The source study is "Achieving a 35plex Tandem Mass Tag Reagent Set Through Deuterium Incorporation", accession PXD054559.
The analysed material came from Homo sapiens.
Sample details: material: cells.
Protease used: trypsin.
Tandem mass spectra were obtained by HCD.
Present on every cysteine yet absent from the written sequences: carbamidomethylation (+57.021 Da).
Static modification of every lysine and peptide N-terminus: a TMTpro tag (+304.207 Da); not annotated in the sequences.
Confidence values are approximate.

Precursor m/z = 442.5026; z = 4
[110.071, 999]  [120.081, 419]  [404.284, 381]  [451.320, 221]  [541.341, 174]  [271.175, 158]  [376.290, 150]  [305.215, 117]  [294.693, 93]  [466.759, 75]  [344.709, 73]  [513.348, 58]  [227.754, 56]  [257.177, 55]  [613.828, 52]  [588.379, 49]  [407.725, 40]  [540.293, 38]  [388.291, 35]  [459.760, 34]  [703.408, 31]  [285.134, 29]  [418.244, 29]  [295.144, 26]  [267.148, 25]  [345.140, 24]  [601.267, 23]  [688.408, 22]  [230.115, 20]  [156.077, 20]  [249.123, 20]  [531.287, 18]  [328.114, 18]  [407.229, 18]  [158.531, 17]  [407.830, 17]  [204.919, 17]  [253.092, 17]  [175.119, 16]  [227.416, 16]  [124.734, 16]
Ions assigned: imm. H at 110.071; imm. F at 120.081; int(TQ) at 230.115; int(FT) at 249.123; int(DH) at 253.092; int(FF-CO) at 267.148; b2^2+ at 271.175; int(HF) at 285.134; y2^2+ at 294.693; int(FF) at 295.144; intact tag at 305.215; b3^2+ at 344.709; int(TQD) at 345.140; a1 at 376.290; b1 at 404.284; y4-H2O^2+ at 407.229; y4-NH3^2+ at 407.725; b4^2+ at 418.244; y1 at 451.320; b5-H2O^2+ at 459.760; y5^2+ at 466.759; a2 at 513.348; y6-H2O^2+ at 531.287; y6^2+ at 540.293; b2 at 541.341; y2 at 588.379; y7^2+ at 613.828; b3 at 688.408; y3 at 703.408
Ranked matches: {"VHFFTQDHK": "confident, 99%"}
Calculated mass: 1765.9761 Da | Precursor error: +2.9 ppm | Explained intensity: 92% | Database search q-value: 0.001 | From protein: Protein phosphatase 1A (PPM1A, P35813) | Location: 157-165 | Taxon: Homo sapiens | Observed mass: 1765.981 Da | Residues whose order the peaks leave open: T5-Q6